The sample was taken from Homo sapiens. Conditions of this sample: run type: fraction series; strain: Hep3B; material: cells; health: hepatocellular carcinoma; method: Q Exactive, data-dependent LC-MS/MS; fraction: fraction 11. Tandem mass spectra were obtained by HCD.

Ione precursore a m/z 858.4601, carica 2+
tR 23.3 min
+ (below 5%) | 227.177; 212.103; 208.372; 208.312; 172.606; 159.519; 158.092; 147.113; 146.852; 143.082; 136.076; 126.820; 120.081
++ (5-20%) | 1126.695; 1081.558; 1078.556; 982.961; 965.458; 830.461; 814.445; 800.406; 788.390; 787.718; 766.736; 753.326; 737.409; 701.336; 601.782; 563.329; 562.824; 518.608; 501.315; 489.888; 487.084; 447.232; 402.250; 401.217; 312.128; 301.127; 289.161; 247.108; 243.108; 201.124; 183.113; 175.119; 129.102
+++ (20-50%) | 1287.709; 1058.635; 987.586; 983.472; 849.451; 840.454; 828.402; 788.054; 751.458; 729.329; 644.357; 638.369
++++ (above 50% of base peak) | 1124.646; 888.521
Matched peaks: y1 175.12, y3 289.16, y4 402.25, y5 501.32, y6 638.37, y7 751.46, y8 888.52, y9 987.59, y10 1124.65, y10(2+) 562.82, y11 1287.71, y11(2+) 644.36, y13(2+) 737.41, b3 243.11, b7 729.33, b8 828.40, b9 965.46, b10 1078.56, y1-NH3 158.09, b4-H2O 312.13, a7 701.34, a8 800.41, prec-H2O(2+) 849.45, immonium Y 136.08, y10(2+)+i 563.33
Sequence: GGQSVYHVHLHVLGGR (very strong)
Chemical formula: C76H118N26O20; Calculated mass: 1714.9016 Da; Mass error: +2.4 ppm